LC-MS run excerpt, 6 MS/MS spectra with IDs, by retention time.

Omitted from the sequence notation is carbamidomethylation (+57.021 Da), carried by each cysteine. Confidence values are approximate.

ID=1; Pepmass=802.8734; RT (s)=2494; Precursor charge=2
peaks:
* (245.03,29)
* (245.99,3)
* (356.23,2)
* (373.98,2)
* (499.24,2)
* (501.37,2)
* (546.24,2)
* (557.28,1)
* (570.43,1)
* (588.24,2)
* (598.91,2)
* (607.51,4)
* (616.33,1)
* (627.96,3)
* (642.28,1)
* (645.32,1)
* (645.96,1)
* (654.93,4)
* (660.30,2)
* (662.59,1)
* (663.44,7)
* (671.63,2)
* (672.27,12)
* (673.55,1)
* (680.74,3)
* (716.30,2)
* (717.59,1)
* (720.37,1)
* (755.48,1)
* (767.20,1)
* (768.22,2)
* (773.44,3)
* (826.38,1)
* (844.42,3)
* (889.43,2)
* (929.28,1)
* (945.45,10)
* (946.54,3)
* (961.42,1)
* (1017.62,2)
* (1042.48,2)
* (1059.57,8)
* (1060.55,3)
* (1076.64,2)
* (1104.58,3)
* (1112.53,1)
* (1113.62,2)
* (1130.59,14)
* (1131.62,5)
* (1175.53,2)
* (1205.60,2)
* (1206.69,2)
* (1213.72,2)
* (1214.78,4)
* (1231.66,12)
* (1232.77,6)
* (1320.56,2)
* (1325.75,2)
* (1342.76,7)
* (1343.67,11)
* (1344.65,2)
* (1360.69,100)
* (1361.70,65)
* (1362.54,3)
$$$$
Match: ANVDTSKQTNATEPE, probability 99%
Assignments:
y2 245.03
y5 546.24
y6 660.30
y8 889.43
y10 1104.58
y11 1205.60
b5 501.37
b6 588.24
b7 716.30
b8 844.42
b9 945.45
b10 1059.57
b11 1130.59
b12 1231.66
b13 1360.69
b12-H2O 1213.72
b13-H2O 1342.76
b13-NH3 1343.67
b13-NH3²⁺ or b13-H2O²⁺ 672.27
b9 13C 946.54
b10 13C 1060.55
b11 13C 1131.62
b12 13C 1232.77
b13-NH3 13C 1344.65
b13 13C 1361.70

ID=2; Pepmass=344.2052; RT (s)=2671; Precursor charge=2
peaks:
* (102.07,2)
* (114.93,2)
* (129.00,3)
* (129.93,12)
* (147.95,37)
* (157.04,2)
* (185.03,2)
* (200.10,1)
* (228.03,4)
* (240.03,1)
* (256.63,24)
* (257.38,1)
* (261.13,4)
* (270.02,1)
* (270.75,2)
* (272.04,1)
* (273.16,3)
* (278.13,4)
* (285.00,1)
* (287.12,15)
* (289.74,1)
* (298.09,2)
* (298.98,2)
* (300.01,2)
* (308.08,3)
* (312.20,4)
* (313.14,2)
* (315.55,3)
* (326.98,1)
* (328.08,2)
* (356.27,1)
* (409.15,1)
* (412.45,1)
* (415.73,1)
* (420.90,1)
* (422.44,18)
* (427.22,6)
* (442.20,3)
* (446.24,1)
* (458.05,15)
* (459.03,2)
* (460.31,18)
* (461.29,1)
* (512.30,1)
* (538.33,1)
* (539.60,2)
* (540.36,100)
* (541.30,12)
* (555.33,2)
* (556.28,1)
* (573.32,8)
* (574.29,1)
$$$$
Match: GGIKAIE, probability 99%
Assignments:
y1 147.95
y2 261.13
y4 460.31
y5 573.32
y5²⁺ 287.12
b3 228.03
b5 427.22
b6 540.36
y1-H2O 129.93
y4-H2O 442.20
y4 13C 461.29
b6 13C 541.30
y5 13C 574.29

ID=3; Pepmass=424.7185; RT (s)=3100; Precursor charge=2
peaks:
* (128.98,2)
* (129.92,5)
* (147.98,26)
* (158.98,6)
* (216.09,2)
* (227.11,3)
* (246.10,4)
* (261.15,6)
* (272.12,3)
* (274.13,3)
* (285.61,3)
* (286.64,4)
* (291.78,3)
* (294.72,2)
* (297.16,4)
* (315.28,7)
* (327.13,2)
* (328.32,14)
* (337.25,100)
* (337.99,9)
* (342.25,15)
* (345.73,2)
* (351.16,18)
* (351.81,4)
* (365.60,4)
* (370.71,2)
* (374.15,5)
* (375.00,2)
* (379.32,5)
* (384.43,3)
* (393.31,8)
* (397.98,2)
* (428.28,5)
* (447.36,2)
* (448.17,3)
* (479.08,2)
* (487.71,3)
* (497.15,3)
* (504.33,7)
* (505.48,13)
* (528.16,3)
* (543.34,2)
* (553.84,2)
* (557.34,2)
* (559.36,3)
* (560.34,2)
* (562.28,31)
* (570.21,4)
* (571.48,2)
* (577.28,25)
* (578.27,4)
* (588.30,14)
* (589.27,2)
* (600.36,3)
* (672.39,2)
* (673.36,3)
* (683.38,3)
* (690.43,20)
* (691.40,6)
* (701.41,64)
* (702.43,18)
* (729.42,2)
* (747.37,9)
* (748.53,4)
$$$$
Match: TGLRCLE, probability 99%
Assignments:
y1 147.98
y2 261.15
y4 577.28
y5 690.43
y5²⁺ 345.73
y6 747.37
b2 158.98
b3 272.12
b4 428.28
b5 588.30
b6 701.41
b6²⁺ 351.16
y4-H2O 559.36
y5-H2O 672.39
y6-H2O 729.42
b5-H2O 570.21
b6-H2O 683.38
y4 13C 578.27
b5 13C 589.27
y5 13C 691.40
b6 13C 702.43
y6 13C 748.53

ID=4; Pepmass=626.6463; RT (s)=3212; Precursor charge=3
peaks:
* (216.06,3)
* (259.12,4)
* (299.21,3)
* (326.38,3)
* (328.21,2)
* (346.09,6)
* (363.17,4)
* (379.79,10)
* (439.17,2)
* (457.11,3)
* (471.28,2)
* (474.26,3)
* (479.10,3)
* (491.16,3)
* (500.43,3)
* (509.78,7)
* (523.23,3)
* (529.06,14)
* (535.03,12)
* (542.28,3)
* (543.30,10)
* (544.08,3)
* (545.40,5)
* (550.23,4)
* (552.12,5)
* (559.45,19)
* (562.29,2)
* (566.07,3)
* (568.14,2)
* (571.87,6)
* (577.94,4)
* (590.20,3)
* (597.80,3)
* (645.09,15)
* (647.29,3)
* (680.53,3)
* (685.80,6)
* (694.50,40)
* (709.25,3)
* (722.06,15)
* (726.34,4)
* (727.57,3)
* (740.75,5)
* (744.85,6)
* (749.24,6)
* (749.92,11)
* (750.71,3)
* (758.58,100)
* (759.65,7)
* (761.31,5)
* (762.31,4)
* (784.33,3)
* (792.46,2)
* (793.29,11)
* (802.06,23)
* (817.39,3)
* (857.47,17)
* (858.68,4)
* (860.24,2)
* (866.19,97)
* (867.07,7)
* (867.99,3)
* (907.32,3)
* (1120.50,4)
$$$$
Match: KKDVASEPYVNGVQSQE, probability 99%
Assignments:
y3 363.17
y4 491.16
y5 590.20
y6 647.29
y7 761.31
y10 1120.50
b4 471.28
b5 542.28
b7²⁺ 379.79
b9²⁺ 509.78
b10²⁺ 559.45
b12²⁺ 645.09
b13²⁺ 694.50
b15²⁺ 802.06
b15³⁺ 535.03
b16²⁺ 866.19
y2-NH3 259.12
b15-H2O³⁺ 529.06
b14²⁺ or b7 758.58
b15-H2O²⁺ or b15-NH3²⁺ 793.29

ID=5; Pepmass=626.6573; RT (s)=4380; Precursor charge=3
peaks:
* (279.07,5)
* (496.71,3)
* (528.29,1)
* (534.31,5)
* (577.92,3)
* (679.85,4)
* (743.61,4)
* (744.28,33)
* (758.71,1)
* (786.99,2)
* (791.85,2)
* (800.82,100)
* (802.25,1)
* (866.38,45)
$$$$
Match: HKFIPYLRSSGAEIME, probability 90%
Assignments:
y2 279.07
b12²⁺ 679.85
b13²⁺ 744.28
b14²⁺ 800.82
b14³⁺ 534.31
b15²⁺ 866.38
b15³⁺ 577.92

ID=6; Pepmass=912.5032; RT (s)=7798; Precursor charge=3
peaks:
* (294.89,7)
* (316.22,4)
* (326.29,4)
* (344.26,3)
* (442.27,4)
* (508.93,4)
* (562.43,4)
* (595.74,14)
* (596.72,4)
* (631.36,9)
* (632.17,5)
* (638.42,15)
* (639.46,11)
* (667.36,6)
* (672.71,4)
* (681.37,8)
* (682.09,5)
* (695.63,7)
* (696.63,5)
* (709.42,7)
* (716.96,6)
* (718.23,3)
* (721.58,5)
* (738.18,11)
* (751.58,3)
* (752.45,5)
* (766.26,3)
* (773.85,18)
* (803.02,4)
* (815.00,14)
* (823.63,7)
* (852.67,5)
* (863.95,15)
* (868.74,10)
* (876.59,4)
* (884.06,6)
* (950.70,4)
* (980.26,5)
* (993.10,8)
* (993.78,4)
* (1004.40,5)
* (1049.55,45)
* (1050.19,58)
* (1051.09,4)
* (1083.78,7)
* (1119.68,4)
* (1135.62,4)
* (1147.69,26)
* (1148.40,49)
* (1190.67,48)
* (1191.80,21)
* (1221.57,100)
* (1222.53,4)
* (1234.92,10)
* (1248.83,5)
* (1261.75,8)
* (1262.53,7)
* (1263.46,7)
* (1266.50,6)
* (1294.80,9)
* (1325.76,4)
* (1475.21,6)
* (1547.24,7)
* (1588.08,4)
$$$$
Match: LAYYALKPDVQVIAPWRLPVFFE, probability 99%
Assignments:
y3 442.27
y5 638.42
y6 751.58
y9 1190.67
y9²⁺ 595.74
y10 1261.75
y10²⁺ 631.36
b7 823.63
b13²⁺ 738.18
b14²⁺ 773.85
b17²⁺ 993.10
b18²⁺ 1049.55
b20²⁺ 1147.69
b21²⁺ 1221.57
b22²⁺ 1294.80
b22³⁺ 863.95
y9 13C 1191.80

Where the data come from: Taxonomy: Schizosaccharomyces pombe OY26. The sample: strain: oy26; material: whole cell lysate; extract: in-gel digest with GluC. The proteins were cleaved with Glu-C. The peptide ions were fragmented by CID; the mass spectrometer was LTQ Orbitrap Elite. Expect fragment mass errors of up to 0.5 m/z.